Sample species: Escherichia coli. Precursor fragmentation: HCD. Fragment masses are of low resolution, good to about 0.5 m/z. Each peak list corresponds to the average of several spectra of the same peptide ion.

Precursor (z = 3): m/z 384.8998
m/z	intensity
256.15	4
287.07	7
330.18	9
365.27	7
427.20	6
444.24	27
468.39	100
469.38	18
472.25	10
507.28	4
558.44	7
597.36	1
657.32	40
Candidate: RIILPVNDGR
Probability correct: 60%
Fragment assignments:
330.18,y3-NH3
365.27,b3-H2O
444.24,y4-NH3
468.39,a4
657.32,y6